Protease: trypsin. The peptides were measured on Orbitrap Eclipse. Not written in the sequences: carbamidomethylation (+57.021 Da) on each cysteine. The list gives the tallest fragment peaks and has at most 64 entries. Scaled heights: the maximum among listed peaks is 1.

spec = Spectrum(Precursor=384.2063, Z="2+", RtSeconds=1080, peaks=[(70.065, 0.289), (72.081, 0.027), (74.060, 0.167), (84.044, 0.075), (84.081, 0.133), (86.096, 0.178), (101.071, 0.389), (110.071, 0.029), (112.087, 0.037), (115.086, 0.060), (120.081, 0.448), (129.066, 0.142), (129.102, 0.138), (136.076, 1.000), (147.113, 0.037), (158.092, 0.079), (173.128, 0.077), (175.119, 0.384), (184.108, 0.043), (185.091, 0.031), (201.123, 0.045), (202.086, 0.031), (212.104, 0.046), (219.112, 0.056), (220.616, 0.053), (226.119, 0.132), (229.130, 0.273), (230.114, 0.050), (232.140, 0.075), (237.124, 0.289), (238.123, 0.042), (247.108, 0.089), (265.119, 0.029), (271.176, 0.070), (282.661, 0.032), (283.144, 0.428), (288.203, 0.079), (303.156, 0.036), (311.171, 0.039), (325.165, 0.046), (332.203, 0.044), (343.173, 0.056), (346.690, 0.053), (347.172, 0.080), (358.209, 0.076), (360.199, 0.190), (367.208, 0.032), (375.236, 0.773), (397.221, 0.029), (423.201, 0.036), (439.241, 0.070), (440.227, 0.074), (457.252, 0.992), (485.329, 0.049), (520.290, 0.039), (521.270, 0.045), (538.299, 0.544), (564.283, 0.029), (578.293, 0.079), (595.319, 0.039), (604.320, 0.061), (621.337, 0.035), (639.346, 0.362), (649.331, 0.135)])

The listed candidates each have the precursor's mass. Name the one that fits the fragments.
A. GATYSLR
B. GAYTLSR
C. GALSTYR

Candidate A. Totals of matched b and y ions: 7 for A, 4 for B and 3 for C.

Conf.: 99%
Peak assignments: 175.119 is y1, 288.203 is y2, 375.236 is y3, 538.299 is y4, 639.346 is y5, 129.066 is b2, 230.114 is b3, 158.092 is y1-NH3, 271.176 is y2-NH3, 358.209 is y3-NH3, 520.290 is y4-H2O, 521.270 is y4-NH3, 621.337 is y5-H2O, 311.171 is y5-H2O(2+), 346.690 is y6-H2O(2+), 212.104 is b3-H2O, 101.071 is a2, 173.128 is SL-CO internal, 201.123 is SL internal, 237.124 is TY-CO internal, 247.108 is TY-H2O internal, 265.119 is TY internal, 74.060 is immonium T, 86.096 is immonium L/I, 112.087 is immonium R-NH3, 136.076 is immonium Y